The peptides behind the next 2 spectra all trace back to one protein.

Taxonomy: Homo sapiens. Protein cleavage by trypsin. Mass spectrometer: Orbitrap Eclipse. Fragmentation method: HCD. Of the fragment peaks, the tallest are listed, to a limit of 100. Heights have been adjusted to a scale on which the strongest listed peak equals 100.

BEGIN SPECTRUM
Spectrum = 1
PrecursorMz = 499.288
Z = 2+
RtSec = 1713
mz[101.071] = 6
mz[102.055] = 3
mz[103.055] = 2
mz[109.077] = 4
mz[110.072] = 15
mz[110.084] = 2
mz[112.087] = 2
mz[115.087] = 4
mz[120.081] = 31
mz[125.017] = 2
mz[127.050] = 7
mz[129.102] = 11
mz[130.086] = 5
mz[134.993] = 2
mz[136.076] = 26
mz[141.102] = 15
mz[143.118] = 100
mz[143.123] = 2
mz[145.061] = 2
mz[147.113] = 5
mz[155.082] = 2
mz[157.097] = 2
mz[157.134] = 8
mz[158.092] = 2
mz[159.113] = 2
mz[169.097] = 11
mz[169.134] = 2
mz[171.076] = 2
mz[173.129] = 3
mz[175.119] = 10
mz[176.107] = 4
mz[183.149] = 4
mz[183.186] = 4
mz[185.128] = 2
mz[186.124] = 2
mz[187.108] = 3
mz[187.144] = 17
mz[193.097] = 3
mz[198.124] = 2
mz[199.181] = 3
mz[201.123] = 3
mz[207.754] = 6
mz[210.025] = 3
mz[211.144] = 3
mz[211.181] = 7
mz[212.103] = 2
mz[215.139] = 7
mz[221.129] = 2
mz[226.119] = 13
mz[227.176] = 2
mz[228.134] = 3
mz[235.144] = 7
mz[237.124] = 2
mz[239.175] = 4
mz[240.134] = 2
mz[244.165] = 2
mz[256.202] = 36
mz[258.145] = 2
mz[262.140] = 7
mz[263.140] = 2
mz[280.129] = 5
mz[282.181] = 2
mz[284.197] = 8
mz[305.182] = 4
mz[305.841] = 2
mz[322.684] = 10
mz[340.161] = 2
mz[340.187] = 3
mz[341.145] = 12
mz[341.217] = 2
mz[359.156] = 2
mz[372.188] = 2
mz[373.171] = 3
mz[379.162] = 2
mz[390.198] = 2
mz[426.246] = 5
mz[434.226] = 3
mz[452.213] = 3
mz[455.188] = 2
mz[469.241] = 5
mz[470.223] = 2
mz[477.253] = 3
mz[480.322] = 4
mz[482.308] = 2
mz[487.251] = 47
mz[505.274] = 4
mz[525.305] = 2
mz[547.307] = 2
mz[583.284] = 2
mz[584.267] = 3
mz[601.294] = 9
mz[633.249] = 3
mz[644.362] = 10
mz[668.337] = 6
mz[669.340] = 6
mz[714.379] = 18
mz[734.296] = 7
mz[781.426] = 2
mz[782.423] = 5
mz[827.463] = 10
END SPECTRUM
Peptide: (cam)-ILLNPQDK, probability 0.90
Annotation:
imm(Q): 101.071
y1-H2O+: 129.102
y1-NH3+: 130.086
a1+: 143.118
y1+: 147.113
a2+: 256.202
y2+: 262.140
b2+: 284.197
int NPQ: 340.161
int PQD: 341.145
int LLN: 341.217
y3-H2O+: 372.188
y3-NH3+: 373.171
y3+: 390.198
int NPQD: 455.188
y4-H2O+: 469.241
y4-NH3+: 470.223
y4+: 487.251
y5-H2O+: 583.284
y5-NH3+: 584.267
y5+: 601.294
y6+: 714.379
y7+: 827.463

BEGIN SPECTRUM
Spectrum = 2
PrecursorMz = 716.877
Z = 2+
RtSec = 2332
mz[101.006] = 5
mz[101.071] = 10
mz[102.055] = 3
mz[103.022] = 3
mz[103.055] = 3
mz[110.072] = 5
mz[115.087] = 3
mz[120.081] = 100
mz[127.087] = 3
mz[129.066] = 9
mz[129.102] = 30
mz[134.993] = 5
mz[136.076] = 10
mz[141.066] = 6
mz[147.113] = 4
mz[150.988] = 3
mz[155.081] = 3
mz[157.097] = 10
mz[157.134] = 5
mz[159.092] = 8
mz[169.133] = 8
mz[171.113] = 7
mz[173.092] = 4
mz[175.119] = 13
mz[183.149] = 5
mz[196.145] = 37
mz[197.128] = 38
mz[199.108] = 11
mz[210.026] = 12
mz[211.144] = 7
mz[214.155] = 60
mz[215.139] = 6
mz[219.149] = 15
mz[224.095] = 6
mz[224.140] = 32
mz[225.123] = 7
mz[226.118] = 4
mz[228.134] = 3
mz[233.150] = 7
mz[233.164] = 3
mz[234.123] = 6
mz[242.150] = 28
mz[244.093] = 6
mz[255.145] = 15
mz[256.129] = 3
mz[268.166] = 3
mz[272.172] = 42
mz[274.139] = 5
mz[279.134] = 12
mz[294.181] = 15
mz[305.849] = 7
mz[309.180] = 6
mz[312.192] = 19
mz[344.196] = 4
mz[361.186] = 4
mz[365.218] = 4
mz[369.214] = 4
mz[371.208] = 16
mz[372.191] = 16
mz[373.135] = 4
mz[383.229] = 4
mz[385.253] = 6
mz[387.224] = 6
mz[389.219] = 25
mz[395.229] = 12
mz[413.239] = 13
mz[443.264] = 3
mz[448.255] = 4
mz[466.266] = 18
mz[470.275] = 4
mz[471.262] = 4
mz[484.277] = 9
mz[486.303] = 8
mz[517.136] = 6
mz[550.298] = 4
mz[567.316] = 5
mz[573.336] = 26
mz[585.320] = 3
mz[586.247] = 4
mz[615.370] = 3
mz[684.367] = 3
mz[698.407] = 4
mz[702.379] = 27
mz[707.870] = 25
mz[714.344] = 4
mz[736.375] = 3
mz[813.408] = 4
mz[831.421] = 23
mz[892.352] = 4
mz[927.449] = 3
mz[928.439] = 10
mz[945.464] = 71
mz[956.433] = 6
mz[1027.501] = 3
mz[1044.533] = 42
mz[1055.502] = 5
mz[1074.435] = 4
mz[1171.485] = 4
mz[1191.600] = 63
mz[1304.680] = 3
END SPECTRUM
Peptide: QLFVNEESTIPR, probability 0.99
Annotation:
a1+: 101.071
imm(E): 102.055
imm(F): 120.081
y1+: 175.119
int IP-CO: 183.149
int TI-H2O: 197.128
int IP: 211.144
a2+: 214.155
int TI: 215.139
b2-H2O+: 224.140
b2-NH3+: 225.123
b2+: 242.150
int NE: 244.093
y2-NH3+: 255.145
y2+: 272.172
int TIP-H2O: 294.181
int TIP: 312.192
int FVN: 361.186
b3-H2O+: 371.208
b3-NH3+: 372.191
int NEE: 373.135
y3+: 385.253
b3+: 389.219
b4-H2O+: 470.275
b4-NH3+: 471.262
y4+: 486.303
y5+: 573.336
y6-H2O+: 684.367
y6+: 702.379
precursor-H2O++: 707.870
b6-NH3+: 714.344
y7-H2O+: 813.408
y7+: 831.421
y8-H2O+: 927.449
y8-NH3+: 928.439
y8+: 945.464
y9-NH3+: 1027.501
y9+: 1044.533
y10+: 1191.600
y11+: 1304.680

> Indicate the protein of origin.
Polymeric immunoglobulin receptor (PIGR, P01833).

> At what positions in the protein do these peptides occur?
ILLNPQDK (297-304), QLFVNEESTIPR (343-354).

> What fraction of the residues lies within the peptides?
They account for 20 of the protein's 764 residues (3%).